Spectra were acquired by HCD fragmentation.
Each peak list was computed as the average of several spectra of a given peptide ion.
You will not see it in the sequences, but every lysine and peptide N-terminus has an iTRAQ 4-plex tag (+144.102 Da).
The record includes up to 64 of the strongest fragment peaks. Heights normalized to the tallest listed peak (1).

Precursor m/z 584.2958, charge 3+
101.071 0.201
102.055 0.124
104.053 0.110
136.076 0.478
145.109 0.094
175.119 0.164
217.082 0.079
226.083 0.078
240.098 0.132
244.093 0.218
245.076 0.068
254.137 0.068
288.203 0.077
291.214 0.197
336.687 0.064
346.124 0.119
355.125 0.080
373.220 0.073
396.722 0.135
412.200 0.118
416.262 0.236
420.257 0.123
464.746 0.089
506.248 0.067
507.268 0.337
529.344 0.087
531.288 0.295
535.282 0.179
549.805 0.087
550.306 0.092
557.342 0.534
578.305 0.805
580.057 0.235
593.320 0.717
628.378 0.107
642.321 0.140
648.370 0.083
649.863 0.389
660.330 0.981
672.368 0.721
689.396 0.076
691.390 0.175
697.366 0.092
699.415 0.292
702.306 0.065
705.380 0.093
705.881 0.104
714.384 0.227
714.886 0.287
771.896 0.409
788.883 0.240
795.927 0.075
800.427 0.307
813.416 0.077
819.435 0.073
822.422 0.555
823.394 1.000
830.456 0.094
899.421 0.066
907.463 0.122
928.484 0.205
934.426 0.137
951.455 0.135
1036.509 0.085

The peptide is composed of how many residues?
Number of residues: 13.

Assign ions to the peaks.
  175.119 y1
  288.203 y2
  416.262 y3
  531.288 y4
  660.330 y5
  823.394 y6
  412.200 y6^2
  951.455 y7
  373.220 b2
  557.342 b4
  672.368 b5
  800.427 b6
  928.484 b7
  642.321 y5-H2O
  934.426 y7-NH3
  529.344 a4
  217.082 int ED-CO
  244.093 int DQ
  245.076 int ED
  101.071 imm Q
  102.055 imm E
  136.076 imm Y
  145.109 whole tag

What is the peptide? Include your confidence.
IDALDQQYEDQLR (99%)

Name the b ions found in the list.
b2, b4, b5, b6 and b7.

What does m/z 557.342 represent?
mz=557.342; ion=b4; description=the first 4 residues (IDAL), charge 1+

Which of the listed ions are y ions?
y1, y2, y3, y4, y5, y6 and y7.